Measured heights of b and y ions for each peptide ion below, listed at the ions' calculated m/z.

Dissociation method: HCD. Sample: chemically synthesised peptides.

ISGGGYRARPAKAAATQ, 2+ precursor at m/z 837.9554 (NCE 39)
147.076	89	y1
201.123	22	b2
248.124	100	y2
315.166	11	b4
319.161	11	y3
372.188	11	b5
390.198	11	y4
459.749	11	b9^2+
589.330	22	y6
607.841	56	b12^2+
643.360	22	b13^2+
678.878	33	b14^2+
691.352	39	b7
714.397	22	b15^2+
737.897	17	y15^2+
757.420	28	y8
764.921	44	b16^2+
781.413	28	y16^2+
913.521	17	y9
918.490	28	b9
984.559	28	y10
1086.580	83	b11

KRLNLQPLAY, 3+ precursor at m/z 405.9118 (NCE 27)
182.081	100	y1
253.118	21	y2
313.211	2	b5^2+
377.240	35	b6^2+
425.767	40	b7^2+
482.309	22	b8^2+
512.330	2	b4
517.827	13	b9^2+
625.414	3	b5
753.473	23	b6

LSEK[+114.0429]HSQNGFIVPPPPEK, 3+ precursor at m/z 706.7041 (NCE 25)
147.113	1	y1
201.123	3	b2
284.160	1	y5^2+
332.687	19	y6^2+
373.208	2	y3
382.221	3	y7^2+
470.261	9	y4
519.752	3	b8^2+
548.263	4	b9^2+
567.314	14	y5
621.797	28	b10^2+
664.366	100	y6
678.339	32	b11^2+
705.375	4	y13^2+
709.363	2	b5
727.873	25	b12^2+
763.435	21	y7
773.904	1	y14^2+
776.399	2	b13^2+
796.395	1	b6
876.519	11	y8
924.453	2	b7
959.495	2	y16^2+
1003.010	2	y17^2+
1023.587	2	y9
1038.496	1	b8
1080.609	2	y10
1095.518	2	b9
1242.586	5	b10
1355.670	3	b11
1454.739	4	b12

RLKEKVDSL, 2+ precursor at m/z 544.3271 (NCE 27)
132.102	3	y1
219.134	16	y2
328.216	4	b5^2+
334.161	5	y3
377.750	21	b6^2+
398.287	4	b3
435.264	100	b7^2+
478.780	77	b8^2+
527.330	7	b4
561.324	5	y5
655.425	14	b5
754.493	25	b6
869.520	15	b7

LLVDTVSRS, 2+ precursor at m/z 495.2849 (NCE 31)
227.175	51	b2
326.244	2	b3
349.183	7	y3
448.251	8	y4
549.299	33	y5
664.326	61	y6
763.394	100	y7
876.479	13	y8

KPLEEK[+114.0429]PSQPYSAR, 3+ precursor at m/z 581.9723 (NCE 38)
175.119	9	y1
226.155	4	b2
246.156	2	y2
297.156	9	y5^2+
333.188	10	y3
339.239	5	b3
453.227	2	y8^2+
468.282	4	b4
496.251	16	y4
512.277	3	b8^2+
593.304	100	y5
597.324	13	b5
703.339	4	y11^2+
721.363	9	y6
808.395	11	y7
839.462	13	b6
905.448	28	y8
1023.547	2	b8
1147.585	2	y9

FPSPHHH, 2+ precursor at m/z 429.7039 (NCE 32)
156.077	100	y1
245.128	9	b2
264.127	20	y4^2+
293.136	38	y2
356.170	35	y6^2+
430.195	29	y3
527.247	55	y4
614.279	27	y5
711.332	17	y6

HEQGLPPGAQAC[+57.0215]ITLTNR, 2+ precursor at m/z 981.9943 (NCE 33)
175.119	5	y1
267.109	37	b2
289.162	1	y2
390.210	2	y3
395.167	8	b3
452.189	24	b4
565.273	64	b5
604.341	4	y5
651.335	6	y12^2+
662.326	2	b6
699.862	52	y13^2+
717.425	2	y6
877.456	6	y7
948.493	6	y8
1076.552	5	y9
1147.589	2	y10
1204.610	8	y11
1301.663	17	y12
1398.716	100	y13
1568.821	7	y15
1696.880	2	y16

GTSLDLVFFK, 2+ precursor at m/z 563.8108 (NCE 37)
147.113	43	y1
159.076	31	b2
246.108	5	b3
294.181	77	y2
441.250	100	y3
540.318	34	y4
653.402	30	y5
768.429	61	y6
881.513	13	y7
968.545	16	y8

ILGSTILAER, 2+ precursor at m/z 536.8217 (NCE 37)
175.119	22	y1
227.175	15	b2
284.197	4	b3
375.199	6	y3
472.277	2	b5
488.283	14	y4
601.367	11	y5
702.414	9	y6
789.446	10	y7
846.468	100	y8
959.552	26	y9

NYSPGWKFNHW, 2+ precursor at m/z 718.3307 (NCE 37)
205.097	65	y1
278.114	100	b2
342.156	52	y2
365.146	40	b3
456.199	21	y3
536.262	15	y8^2+
579.778	8	y9^2+
603.267	21	y4
731.362	35	y5
917.442	10	y6
974.463	29	y7
1071.516	34	y8
1158.548	21	y9

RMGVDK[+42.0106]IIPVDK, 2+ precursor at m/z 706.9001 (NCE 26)
147.113	9	y1
262.140	22	y2
361.208	1	y3
365.189	3	b6^2+
421.731	6	b7^2+
458.261	85	y4
478.273	5	b8^2+
526.800	3	b9^2+
559.266	14	b5
571.345	6	y5
729.371	6	b6
842.455	19	b7
854.535	10	y7
955.539	100	b8
1151.661	17	b10
1266.688	16	b11

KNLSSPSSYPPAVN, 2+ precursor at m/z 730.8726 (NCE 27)
133.061	15	y1
232.129	19	y2
356.229	3	b3
400.219	13	y4
443.261	3	b4
497.272	100	y5
530.293	11	b5
531.267	12	b10^2+
579.793	11	b11^2+
615.312	16	b12^2+
627.346	2	b6
660.335	3	y6
664.846	14	b13^2+
714.378	3	b7
801.410	6	b8
931.452	6	y9
964.473	74	b9
1018.484	2	y10
1061.526	9	b10
1229.616	21	b12
1328.684	5	b13

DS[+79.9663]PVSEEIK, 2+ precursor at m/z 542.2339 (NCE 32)
147.113	28	y1
260.197	37	y2
283.033	10	b2
389.239	7	y3
401.221	24	y7^2+
518.282	11	y4
605.314	100	y5
704.383	68	y6
801.435	25	y7